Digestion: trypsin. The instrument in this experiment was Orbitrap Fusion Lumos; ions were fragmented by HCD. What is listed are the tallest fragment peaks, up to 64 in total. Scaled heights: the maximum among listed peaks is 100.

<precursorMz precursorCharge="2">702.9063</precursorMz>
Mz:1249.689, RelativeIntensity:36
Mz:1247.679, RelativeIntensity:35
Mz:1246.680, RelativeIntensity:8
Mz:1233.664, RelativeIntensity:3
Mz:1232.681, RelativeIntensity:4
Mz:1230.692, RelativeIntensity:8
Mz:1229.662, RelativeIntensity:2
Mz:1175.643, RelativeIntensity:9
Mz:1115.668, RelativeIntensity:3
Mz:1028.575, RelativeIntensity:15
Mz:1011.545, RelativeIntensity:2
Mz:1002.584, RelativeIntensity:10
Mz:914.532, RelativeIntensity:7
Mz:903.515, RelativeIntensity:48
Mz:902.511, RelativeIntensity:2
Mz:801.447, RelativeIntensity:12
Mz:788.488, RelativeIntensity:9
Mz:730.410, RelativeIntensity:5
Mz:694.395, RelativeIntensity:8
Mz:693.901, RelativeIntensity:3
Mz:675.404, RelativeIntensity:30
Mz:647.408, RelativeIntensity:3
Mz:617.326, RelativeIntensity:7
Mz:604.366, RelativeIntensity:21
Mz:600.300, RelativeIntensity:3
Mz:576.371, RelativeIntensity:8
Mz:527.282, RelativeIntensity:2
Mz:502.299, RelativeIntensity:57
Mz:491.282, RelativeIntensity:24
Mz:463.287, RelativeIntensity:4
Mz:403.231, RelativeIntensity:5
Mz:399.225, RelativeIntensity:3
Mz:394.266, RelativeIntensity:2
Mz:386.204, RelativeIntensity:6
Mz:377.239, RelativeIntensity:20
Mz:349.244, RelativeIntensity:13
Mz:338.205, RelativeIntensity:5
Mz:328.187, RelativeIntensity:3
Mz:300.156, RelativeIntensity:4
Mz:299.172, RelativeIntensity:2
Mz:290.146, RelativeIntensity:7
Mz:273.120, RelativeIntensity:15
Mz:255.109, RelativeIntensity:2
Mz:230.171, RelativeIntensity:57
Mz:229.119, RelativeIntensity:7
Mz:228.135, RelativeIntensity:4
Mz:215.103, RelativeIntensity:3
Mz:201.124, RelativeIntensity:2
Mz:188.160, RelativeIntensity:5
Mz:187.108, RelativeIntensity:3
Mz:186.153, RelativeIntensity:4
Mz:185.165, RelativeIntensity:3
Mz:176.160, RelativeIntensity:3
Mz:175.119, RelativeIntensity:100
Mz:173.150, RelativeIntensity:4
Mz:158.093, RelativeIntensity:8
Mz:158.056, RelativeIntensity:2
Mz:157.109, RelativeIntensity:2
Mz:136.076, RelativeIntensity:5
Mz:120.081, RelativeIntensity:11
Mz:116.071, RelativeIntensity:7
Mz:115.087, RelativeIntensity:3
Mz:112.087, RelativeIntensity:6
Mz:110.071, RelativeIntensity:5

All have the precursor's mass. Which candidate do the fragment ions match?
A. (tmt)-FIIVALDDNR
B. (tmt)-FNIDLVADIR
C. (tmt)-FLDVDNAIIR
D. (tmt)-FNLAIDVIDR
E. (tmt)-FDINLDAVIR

Best fit: D

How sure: almost certain
Peak assignments: 175.12 -> y1 | 502.30 -> y4 | 230.17 -> tag ion | 903.52 -> b6 | 675.40 -> b4 | 491.28 -> b2 | 604.37 -> b3 | 377.24 -> b1 | 273.12 -> y2-NH3 | 1028.58 -> y9 | 349.24 -> a1 | 801.45 -> y7 | 120.08 -> immonium F | 1002.58 -> b7 | 788.49 -> b5 | 1230.69 -> b9 | 576.37 -> a3 | 158.09 -> y1-NH3 | 694.40 -> prec-NH3^2 | 229.12 -> int ID | 914.53 -> y8 | 617.33 -> y5 | 290.15 -> y2 | 386.20 -> y3-NH3 | 112.09 -> immonium R-NH3 | 730.41 -> y6 | 403.23 -> y3 | 228.14 -> int NL | 463.29 -> a2 | 300.16 -> int AID | 328.19 -> int IDV | 600.30 -> y5-NH3 | 215.10 -> int DV | 187.11 -> int DV-CO | 647.41 -> a4 | 1115.67 -> b8 | 693.90 -> prec-H2O^2 | 399.23 -> int AIDV | 157.11 -> y1-H2O | 201.12 -> int ID-CO | 1011.55 -> y9-NH3 | 299.17 -> int NLA